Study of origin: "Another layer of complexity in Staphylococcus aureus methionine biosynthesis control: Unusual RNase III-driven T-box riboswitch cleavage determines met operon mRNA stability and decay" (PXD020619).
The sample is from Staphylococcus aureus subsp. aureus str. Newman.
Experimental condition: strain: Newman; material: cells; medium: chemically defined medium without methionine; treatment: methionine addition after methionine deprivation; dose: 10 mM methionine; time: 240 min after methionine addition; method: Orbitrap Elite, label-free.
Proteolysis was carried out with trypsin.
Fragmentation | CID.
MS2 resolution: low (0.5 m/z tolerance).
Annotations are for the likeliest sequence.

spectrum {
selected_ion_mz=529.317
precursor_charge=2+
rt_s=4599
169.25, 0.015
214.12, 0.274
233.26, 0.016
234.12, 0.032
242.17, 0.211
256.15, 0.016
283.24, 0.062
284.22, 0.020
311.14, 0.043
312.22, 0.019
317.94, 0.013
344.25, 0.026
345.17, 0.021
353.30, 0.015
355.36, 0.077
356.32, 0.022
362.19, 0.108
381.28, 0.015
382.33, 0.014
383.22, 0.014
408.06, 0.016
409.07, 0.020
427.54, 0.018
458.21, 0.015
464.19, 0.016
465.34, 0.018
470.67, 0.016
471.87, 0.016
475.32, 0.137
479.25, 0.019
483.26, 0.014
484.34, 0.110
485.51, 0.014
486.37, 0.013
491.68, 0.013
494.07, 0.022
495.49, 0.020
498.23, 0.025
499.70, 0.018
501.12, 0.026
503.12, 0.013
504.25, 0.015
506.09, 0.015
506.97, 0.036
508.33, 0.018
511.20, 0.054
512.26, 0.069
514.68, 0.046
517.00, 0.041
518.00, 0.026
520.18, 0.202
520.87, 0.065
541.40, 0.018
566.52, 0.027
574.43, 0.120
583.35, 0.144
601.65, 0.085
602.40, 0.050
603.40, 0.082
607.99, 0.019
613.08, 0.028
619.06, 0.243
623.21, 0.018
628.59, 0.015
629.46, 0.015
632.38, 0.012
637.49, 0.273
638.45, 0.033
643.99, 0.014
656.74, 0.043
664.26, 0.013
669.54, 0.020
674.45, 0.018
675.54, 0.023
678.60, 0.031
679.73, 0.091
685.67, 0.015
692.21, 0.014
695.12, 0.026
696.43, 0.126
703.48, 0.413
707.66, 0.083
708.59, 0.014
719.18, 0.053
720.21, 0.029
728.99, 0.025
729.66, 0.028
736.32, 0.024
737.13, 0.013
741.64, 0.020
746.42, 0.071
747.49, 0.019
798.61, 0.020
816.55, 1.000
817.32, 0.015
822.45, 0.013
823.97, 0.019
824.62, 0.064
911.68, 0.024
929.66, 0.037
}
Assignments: 816.55 is y7, 703.48 is y6, 214.12 is a2, 242.17 is b2, 520.18 is precursor-H2O 2+, 583.35 is b5, 475.32 is y4, 696.43 is b6, 574.43 is y5, 484.34 is b4, 362.19 is y3, 355.36 is b3, 824.62 is b7, 929.66 is y8, 234.12 is y2, 344.25 is y3-H2O, 356.32 is b3 13C, 485.51 is b4 13C
Likeliest peptide: [+57.0215]-ALIEVLQSK
Posterior probability: 0.85
Modifications: carbamidomethylation on the N-terminus
Explained intensity: 54%
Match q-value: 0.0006
Taxon: Staphylococcus aureus
Precursor neutral mass: 1056.619 Da
Residues whose order the peaks leave open: S8-K9